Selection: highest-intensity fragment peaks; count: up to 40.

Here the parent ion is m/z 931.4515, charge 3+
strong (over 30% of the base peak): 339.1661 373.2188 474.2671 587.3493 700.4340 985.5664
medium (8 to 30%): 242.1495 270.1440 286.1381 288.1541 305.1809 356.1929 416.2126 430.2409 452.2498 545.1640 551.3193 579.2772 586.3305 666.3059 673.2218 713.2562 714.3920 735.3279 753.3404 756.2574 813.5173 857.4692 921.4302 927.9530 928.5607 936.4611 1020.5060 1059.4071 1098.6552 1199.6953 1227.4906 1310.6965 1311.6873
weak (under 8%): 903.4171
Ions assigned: int LQ 242.1495, b(3)-H2O 270.1440, int LGD 286.1381, b(3) 288.1541, y(3)-NH3 356.1929, y(3) 373.2188, b(4) 416.2126, y(4) 474.2671, int PDGCGD 545.1640, b(5) 579.2772, y(5) 587.3493, b(6) 666.3059, y(6) 700.4340, b(7)-H2O 735.3279, b(7) 753.3404, y(7) 813.5173, b(9)-H2O 903.4171, b(9) 921.4302, y(18)-NH3^2+ 927.9530, y(18)^2+ 936.4611, y(9) 985.5664, y(20)^2+ 1020.5060, y(10) 1098.6552, y(11) 1199.6953
Ranked matches:
  SSLQYSSPAPDGCGDQTLGDLLLTPTR (99%)
Modified residues: none
Molecular formula: C118H190N32O44S
Calculated mass: 2791.3334 Da
Explained intensity: 74%
Bonds covered: 14 of 26
Protein's organism: Homo sapiens
Measured neutral mass: 2791.333 Da
Residues the ladder does not order: S1-L3, P8-A9, P10-Q16, G19-D20, P25-R27

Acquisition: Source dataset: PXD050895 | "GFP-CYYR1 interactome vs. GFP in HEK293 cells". This one is from Homo sapiens. Experimental condition: strain: HEK293; material: cell lysate; extract: GFP-Trap affinity pull-down. The sample was digested using trypsin. The instrument in this experiment was Q Exactive HF-X; ions were fragmented by HCD.